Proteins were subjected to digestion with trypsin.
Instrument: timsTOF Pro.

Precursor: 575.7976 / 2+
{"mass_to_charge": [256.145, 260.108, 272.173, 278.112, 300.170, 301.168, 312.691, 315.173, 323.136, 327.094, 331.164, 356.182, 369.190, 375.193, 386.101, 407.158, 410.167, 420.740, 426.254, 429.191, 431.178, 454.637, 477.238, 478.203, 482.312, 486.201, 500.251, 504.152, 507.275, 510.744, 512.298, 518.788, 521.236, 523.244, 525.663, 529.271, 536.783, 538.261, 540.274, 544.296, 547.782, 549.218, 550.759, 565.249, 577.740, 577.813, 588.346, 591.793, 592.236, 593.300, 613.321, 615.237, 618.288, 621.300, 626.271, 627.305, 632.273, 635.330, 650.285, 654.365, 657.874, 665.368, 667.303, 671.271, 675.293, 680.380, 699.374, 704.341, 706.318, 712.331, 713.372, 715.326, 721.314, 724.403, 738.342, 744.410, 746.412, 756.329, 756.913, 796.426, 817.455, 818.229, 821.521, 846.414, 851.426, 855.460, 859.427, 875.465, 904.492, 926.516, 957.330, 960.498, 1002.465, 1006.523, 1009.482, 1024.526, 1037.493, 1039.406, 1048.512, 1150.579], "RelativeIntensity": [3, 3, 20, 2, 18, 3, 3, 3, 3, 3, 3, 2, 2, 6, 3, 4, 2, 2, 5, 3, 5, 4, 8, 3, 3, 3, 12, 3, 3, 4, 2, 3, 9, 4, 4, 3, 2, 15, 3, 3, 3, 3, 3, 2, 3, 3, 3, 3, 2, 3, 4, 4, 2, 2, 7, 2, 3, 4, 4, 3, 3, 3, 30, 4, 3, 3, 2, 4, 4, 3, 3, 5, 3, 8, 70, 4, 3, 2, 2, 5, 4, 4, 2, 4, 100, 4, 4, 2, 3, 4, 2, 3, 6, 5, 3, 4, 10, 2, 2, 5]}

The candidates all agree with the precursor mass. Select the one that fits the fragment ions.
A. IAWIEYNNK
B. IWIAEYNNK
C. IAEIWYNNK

The peptide is IWIAEYNNK (B). Matched ions (b and y): 4 for A, 7 for B and 3 for C.

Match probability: 99%
Interpreted peaks: 851.426 = y7; 738.342 = y6; 667.303 = y5; 272.173 = a2; 300.170 = b2; 538.261 = y4; 500.251 = internal WIAE; 1037.493 = y8; 521.236 = y4-NH3; 375.193 = y3; 1150.579 = prec; 407.158 = internal EYN; 650.285 = y5-NH3; 510.744 = y8-NH3²⁺; 721.314 = y6-NH3; 278.112 = internal YN